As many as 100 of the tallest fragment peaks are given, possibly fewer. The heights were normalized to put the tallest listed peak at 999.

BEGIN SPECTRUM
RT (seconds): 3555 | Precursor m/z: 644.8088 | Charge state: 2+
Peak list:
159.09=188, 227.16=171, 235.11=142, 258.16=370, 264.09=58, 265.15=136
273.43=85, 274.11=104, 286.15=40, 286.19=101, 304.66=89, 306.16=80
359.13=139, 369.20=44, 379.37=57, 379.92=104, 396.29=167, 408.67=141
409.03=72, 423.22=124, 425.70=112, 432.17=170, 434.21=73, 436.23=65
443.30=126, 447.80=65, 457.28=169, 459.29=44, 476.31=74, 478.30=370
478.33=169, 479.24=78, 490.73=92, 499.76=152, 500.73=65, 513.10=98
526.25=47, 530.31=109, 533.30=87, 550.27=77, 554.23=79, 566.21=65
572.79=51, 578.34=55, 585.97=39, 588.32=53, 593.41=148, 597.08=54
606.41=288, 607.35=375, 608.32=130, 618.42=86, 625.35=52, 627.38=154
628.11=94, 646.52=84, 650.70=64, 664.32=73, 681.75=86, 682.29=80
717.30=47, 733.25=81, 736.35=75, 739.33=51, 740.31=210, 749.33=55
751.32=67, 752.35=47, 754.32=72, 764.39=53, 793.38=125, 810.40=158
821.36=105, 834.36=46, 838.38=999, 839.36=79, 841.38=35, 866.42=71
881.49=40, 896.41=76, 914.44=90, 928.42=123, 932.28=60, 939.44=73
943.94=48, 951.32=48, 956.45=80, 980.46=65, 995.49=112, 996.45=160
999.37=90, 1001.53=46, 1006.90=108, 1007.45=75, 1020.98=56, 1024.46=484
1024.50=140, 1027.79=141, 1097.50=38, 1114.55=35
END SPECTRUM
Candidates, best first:
1. SSNAGHQGVWVF: uncertain, 40%
Measured neutral mass: 1287.603 Da
Assignments:
838.38,b9
1024.46,b10
159.09,immonium W
265.15,y2
821.36,b9-NH3
682.29,b7
554.23,b6
1114.55,y10

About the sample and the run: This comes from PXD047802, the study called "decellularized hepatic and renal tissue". The biological source of the sample is Mus musculus. The protein sample was treated with trypsin for digestion. Mass spectrometer: impact II.